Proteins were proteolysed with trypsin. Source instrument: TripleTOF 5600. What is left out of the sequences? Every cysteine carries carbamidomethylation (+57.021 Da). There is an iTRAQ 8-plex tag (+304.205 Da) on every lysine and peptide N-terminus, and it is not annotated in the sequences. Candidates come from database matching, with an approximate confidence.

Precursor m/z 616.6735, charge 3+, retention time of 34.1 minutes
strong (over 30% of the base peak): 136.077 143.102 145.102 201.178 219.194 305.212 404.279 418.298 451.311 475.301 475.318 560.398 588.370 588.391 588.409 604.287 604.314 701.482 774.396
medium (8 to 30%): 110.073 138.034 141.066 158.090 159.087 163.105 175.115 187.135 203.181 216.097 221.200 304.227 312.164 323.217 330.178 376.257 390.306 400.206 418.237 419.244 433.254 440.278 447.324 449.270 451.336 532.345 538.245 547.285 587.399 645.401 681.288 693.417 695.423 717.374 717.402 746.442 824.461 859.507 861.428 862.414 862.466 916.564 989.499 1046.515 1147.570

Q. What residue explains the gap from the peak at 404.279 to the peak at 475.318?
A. The separation is 71.039, consistent with alanine (A) at residue mass 71.037.

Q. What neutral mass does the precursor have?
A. Taking the proton mass 1.00728 off the m/z and then multiplying by 3 gives 1846.999 Da.

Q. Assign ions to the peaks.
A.
m/z 475.32: b2
m/z 588.41: b3
m/z 604.31: y6
m/z 404.28: b1
m/z 701.48: b4
m/z 305.21: whole tag
m/z 560.40: a3
m/z 774.40: y8
m/z 1046.52: y12
m/z 158.09: y1-NH3
m/z 175.12: y1
m/z 989.50: y11
m/z 861.43: y9
m/z 1147.57: y13
m/z 216.10: int TGG
m/z 916.56: b7
m/z 447.32: a2
m/z 418.24: y4
m/z 547.29: y5
m/z 330.18: y3-NH3
m/z 717.40: y7

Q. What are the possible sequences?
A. VALITGGASGIGEATAR
How sure: firm, 99%
Runners-up: none